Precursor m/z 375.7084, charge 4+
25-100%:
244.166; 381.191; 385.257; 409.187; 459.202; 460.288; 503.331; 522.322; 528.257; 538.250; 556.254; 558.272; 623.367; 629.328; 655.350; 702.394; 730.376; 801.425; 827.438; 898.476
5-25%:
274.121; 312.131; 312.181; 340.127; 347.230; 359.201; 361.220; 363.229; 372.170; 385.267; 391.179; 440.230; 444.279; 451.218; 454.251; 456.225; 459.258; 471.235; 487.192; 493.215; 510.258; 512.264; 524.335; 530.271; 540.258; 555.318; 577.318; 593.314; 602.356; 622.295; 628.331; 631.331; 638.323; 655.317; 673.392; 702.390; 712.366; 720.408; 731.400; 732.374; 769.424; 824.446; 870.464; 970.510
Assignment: TTHRPHPAASPSLK (prob. 90%)
Precursor mass error: +2.7 ppm | Explained intensity: 17% | Bonds covered: 6 of 13 | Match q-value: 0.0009 | Measured neutral mass: 1498.804 Da | Stretches of unproven order: T1-P5, A9-S10, S12-K14
Peak assignments:
347.23,y3
444.28,y4
454.25,y9++
593.31,b5
602.36,y6
673.39,y7
712.37,b6-H2O
730.38,b6
827.44,b7
898.48,b8

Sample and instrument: The biological material was derived from Homo sapiens. Sample conditions: material: cerebral cortex; clinical group: chronic traumatic encephalopathy; extract: sarkosyl-insoluble fraction. Proteins were cut into peptides with trypsin. The instrument in this experiment was timsTOF Pro.